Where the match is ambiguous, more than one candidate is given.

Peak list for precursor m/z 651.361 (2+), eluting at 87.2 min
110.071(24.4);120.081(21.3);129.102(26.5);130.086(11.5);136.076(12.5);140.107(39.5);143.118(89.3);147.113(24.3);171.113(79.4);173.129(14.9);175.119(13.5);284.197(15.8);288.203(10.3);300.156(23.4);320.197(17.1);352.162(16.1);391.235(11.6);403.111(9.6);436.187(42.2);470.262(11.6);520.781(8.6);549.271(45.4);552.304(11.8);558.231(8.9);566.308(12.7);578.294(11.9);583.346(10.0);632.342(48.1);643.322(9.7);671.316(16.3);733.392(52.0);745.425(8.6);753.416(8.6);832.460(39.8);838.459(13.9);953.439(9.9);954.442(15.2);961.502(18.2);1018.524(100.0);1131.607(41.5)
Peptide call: AVLGEVK(+56.03)LC(+57.02)EK (strong)
PTMs: propionylation on K7 and carbamidomethylation on C9; Elemental formula: C57H100N14O18S; Cleavages seen: 8 of 10; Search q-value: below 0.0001; Protein match: Elongation factor 1-gamma (EEF1G, P26641); Taxon: Homo sapiens; Observed mass: 1300.707 Da; Order taken from the database: A1-V2, C9-E10
Peak assignments:
129.102  y1-H2O
130.086  y1-NH3
143.118  a2
147.113  y1
171.113  b2
284.197  b3
300.156  internal LGE
436.187  y3
470.262  b5
549.271  y4
566.308  y9²⁺
733.392  y5
832.460  y6
961.502  y7
1018.524  y8
1131.607  y9

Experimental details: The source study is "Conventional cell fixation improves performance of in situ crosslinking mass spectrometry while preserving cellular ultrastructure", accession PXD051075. Organisms in this study: Escherichia coli and Homo sapiens. The sample: strain: A549; material: cells; treatment: no fixation; dose: 1 mM labeling reagent; time: 30 min labeling; medium: Ham's F-12K with 10% FBS. The protease used was trypsin. Setup: Orbitrap Eclipse, HCD.